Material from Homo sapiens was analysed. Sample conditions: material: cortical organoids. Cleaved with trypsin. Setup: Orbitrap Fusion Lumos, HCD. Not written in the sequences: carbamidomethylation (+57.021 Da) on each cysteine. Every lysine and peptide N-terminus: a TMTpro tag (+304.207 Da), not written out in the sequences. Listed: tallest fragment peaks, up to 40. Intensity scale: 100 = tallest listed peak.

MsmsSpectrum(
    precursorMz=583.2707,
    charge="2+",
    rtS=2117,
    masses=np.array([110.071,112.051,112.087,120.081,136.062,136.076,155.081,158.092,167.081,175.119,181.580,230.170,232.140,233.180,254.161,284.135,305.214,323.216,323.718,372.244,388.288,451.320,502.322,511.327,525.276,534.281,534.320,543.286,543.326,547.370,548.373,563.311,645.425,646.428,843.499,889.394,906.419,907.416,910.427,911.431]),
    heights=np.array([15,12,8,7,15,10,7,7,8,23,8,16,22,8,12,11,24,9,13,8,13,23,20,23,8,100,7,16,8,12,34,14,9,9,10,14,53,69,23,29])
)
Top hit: SGNFGGS(+79.97)R (85%)
Mods: phosphorylation on S7
Formula: C39[13C]7H74N13[15N]2O18P
Precursor mass error: +1.6 ppm
Bond coverage: 2 of 7
Source protein: Heterogeneous nuclear ribonucleoproteins A2/B1 (HNRNPA2B1, P22626)
Protein positions: 318-325
Neutral mass: 1164.527 Da
Stretches of unproven order: S1-N3, F4-S7
Peak identities: {"y1 +R": 175.119, "b3 +SGN": 563.311, "y1-NH3": 158.092, "parent-H3PO4 2+": 534.281, "imm R-NH3": 112.087, "imm F": 120.081, "whole tag": 305.214}